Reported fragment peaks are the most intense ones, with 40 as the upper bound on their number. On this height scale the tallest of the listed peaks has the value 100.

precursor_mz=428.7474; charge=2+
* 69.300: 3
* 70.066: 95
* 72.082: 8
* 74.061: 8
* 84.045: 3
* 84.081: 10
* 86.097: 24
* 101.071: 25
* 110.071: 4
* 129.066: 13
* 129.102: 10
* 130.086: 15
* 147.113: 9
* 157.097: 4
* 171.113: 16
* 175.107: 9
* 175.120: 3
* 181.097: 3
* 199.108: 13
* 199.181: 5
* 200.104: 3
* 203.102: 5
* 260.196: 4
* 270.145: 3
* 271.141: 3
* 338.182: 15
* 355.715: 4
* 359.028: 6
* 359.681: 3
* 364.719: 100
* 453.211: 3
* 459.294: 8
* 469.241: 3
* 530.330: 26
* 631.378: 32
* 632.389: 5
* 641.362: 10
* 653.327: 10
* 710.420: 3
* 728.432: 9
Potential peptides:
1. GAPTAAQLK 99%
Elemental formula: C37H65N11O12; Share of listed intensity explained: 82%; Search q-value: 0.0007; Precursor neutral mass: 855.480 Da; Residues whose order the peaks leave open: G1-A2
Marked peaks:
- immonium P, 70.07
- immonium T, 74.06
- immonium Q-NH3, 84.05
- immonium K-NH3, 84.08
- immonium L/I, 86.10
- a2, 101.07
- b2, 129.07
- y1-H2O, 129.10
- y1-NH3, 130.09
- y1, 147.11
- internal-PT-CO, 171.11
- internal-PT-H2O, 181.10
- internal-PT, 199.11
- internal-AQ, 200.10
- y2, 260.20
- internal-APT, 270.15
- internal-AAQ, 271.14
- y7-H2O 2+, 355.72
- y7 2+, 364.72
- y4, 459.29
- b6, 469.24
- y5, 530.33
- y6, 631.38
- y7-H2O, 710.42
- y7, 728.43

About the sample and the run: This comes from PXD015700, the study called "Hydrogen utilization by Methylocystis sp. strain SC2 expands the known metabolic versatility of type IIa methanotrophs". Organism: Methylocystis hydrogenophila. Experimental condition: strain: SC2; material: cells. Digest: trypsin. What were the spectra measured on? Q Exactive.